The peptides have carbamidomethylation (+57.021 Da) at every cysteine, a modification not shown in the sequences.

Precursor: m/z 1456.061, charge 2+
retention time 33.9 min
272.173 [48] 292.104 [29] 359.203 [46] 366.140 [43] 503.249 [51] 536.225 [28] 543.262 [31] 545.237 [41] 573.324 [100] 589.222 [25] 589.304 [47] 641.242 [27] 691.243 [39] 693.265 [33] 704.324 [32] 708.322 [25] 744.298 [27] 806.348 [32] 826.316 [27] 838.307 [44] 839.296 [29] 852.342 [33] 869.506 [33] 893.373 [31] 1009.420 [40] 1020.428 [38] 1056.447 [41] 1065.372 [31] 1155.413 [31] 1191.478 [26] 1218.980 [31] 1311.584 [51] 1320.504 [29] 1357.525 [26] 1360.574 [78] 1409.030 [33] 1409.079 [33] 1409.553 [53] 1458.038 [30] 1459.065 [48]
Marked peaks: 272.173 is y2, 359.203 is y3, 589.304 is y5, 704.324 is y6, 503.249 is b5, 806.348 is b8, 893.373 is b9, 1056.447 is b10, 1191.478 is y11-H3PO4
Sequence: SISQSSTDSYSSAASYTDS[+79.9663]SDDETSPR - 50% / SISQSSTDSYSSAASYTDSS[+79.9663]DDETSPR - 25% / SISQSSTDSYSSAASYT[+79.9663]DSSDDETSPR - 10%
From protein: Adenosylhomocysteinase 3 (AHCYL2, Q96HN2) | Protein's organism: Homo sapiens | Precursor neutral mass: 2910.107 Da

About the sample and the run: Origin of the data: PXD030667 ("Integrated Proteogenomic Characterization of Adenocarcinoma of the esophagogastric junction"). The sample was obtained from Homo sapiens. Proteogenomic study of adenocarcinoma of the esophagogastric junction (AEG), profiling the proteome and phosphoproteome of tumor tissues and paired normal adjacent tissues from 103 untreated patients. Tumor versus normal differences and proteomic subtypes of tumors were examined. Digestion of the proteins employed trypsin. Data acquired on autoflex.